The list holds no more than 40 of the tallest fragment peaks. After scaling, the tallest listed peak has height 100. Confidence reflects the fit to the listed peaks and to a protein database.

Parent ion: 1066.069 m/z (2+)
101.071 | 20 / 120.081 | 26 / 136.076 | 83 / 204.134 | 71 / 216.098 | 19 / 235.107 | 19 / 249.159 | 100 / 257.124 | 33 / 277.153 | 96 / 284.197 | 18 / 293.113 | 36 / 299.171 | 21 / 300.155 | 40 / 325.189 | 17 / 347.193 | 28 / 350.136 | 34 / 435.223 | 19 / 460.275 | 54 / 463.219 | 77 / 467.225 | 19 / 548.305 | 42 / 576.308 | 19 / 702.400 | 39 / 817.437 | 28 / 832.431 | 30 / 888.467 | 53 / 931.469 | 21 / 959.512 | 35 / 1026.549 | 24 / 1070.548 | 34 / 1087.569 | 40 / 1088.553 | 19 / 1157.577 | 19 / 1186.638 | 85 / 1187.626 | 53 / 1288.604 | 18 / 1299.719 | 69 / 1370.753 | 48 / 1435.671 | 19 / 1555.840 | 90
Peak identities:
y(2)	204.134
y(3)	347.193
y(4)	460.275
y(6)	702.400
y(7)	817.437
y(8)	888.467
y(9)	959.512
y(10)	1087.569
y(11)	1186.638
y(12)	1299.719
y(13)	1370.753
y(15)	1555.840
b(2)	277.153
b(4)	463.219
b(5)	576.308
b(8)	832.431
y(10)-NH3	1070.548
b(10)-H2O	1026.549
a(2)	249.159
a(4)	435.223
a(5)	548.305
internal GQA	257.124
internal AIV	284.197
internal YE	293.113
internal IGQ	299.171
internal EGI	300.155
internal YEG	350.136
imm Q	101.071
imm Y	136.076
Best candidate: LYEGIGQAIVQAADEILE[Methyl]GK (probable)
Elemental formula: C95H155N23O32; Monoisotopic mass: 2130.1208 Da; Share of listed intensity explained: 84%; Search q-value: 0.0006; From protein: Aspartate ammonia-lyase (ansB, P26899); Measured neutral mass: 2130.123 Da; Residues whose order the peaks leave open: L1-Y2, E3-G4, G6-Q7, E15-I16, G19-K20

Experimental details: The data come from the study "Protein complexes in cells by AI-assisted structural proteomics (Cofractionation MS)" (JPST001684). This one is from Bacillus subtilis subsp. subtilis str. 168. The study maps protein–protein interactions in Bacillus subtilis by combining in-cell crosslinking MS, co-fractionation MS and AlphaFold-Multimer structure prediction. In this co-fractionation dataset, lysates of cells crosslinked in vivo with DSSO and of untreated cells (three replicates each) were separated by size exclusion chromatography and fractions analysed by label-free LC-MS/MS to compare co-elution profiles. Protein cleavage by trypsin. The mass spectrometer used for acquisition was Q Exactive.